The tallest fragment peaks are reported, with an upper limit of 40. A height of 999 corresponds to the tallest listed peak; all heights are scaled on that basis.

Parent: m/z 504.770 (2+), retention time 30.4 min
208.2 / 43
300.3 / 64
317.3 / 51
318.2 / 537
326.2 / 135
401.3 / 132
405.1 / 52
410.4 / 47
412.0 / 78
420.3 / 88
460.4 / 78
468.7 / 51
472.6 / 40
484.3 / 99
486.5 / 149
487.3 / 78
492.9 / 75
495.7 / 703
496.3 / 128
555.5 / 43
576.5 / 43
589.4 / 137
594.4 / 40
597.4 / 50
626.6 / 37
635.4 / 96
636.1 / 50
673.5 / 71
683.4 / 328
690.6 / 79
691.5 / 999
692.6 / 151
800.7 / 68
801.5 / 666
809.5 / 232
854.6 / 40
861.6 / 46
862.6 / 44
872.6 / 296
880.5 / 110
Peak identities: [(318.2, "y2"), (589.4, "y5"), (801.5, "y7"), (401.3, "y7^2"), (872.6, "y8"), (208.2, "b2"), (420.3, "b4"), (576.5, "b6"), (691.5, "b7"), (300.3, "y2-H2O"), (673.5, "b7-H2O"), (495.7, "precursor-H2O^2"), (692.6, "b7 13C")]
Call: K[Label:13C(6)15N(2)]APDVGDYK[Label:13C(6)15N(2)], 99%
Monoisotopic mass: 1007.5259 Da
Species: Staphylococcus aureus
Neutral mass: 1007.525 Da

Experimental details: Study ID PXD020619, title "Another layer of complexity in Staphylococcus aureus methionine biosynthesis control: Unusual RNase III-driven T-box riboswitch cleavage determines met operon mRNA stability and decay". The sample comes from Staphylococcus aureus subsp. aureus str. Newman. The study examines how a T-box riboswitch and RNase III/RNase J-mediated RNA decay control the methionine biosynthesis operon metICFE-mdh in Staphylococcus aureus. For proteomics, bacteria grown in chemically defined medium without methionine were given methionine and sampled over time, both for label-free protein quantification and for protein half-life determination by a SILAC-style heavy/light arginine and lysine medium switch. For digestion, trypsin was used. Fragmentation by CID. The fragment scans are low resolution (about ±0.5 m/z).